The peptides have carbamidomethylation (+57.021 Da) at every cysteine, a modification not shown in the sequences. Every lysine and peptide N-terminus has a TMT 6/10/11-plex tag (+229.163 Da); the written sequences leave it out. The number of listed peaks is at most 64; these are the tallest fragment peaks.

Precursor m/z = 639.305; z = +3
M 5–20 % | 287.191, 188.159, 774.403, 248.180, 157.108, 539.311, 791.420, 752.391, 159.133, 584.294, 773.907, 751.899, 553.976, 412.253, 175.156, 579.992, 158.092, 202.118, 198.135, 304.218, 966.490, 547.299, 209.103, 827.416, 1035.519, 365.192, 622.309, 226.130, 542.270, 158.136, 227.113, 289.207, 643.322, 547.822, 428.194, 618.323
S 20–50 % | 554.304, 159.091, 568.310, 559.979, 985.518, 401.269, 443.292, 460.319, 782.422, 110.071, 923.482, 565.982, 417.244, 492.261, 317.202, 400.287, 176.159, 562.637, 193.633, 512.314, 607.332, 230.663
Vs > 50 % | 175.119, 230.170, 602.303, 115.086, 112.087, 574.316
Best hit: GRS[+79.9663]RS[+79.9663]PQRPGWSR
Match confidence: 0.98
Calculated mass: 1914.8930 Da
Matched intensity: 34%
Cleavages seen: 5 of 12
Observed mass: 1914.893 Da
Residues the ladder does not order: S3-S5, P6-R8, P9-S12
What each peak is:
* 112.09 = imm(R-NH3)
* 157.11 = y1-H2O
* 158.09 = y1-NH3
* 159.09 = imm(W)
* 175.12 = y1
* 230.17 = intact tag
* 287.19 = b1
* 428.19 = int PGWS
* 443.29 = b2
* 492.26 = y8²⁺
* 512.31 = b3-H3PO4
* 584.29 = y5-H2O
* 602.30 = y5
* 966.49 = y8-NH3

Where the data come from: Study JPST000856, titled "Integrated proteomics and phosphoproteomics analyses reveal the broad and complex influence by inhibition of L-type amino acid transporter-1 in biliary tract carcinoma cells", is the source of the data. Taxon: Homo sapiens. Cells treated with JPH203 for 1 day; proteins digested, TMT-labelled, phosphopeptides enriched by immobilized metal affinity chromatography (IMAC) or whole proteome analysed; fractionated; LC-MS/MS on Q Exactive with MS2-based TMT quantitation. Experimental condition: strain: KKU-100; material: biliary tract cancer cells; extract: IMAC phosphopeptide enrichment. The digesting enzyme was trypsin. Run on Q Exactive.